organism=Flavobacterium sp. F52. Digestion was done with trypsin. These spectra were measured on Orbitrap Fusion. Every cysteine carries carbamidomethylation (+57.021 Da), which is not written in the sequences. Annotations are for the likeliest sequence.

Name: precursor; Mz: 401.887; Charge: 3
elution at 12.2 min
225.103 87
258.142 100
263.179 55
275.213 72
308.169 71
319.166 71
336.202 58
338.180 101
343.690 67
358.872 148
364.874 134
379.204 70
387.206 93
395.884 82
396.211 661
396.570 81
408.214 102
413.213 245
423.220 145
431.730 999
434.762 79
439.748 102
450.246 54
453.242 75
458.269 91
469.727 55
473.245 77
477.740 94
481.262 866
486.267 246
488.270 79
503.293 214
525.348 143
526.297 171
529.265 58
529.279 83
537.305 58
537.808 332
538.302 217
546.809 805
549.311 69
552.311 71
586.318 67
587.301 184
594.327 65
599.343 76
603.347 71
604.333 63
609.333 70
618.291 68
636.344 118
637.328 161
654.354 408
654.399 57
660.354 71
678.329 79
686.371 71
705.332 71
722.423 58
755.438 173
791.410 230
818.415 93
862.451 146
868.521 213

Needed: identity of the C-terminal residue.
Lysine, symbol K.

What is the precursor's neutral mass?
Applying (m/z − 1.00728) × 3 yields 1202.639 Da.

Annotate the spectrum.
431.730 y7 2+; 481.262 y8 2+; 396.211 y6 2+; 654.354 y5; 537.808 y9 2+; 413.213 y3; 791.410 y6; 526.297 y4; 637.328 y5-NH3; 358.872 y9 3+; 862.451 y7; 423.220 y7-NH3 2+; 636.344 y5-H2O; 258.142 y2-H2O; 387.206 y6-H2O 2+; 529.279 b9 2+; 395.884 precursor-H2O 3+; 308.169 int VAH; 319.166 y5-NH3 2+; 450.246 int AHQL

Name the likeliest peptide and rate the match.
ELVAHQLHEK
Confidence: almost certain, 99%
Likely also present: ISHLTEHLKK (3+, m/z 402.57): 338.180 b3; 525.348 y4; 552.311 b5; 755.438 y6; 818.415 b7; 868.521 y7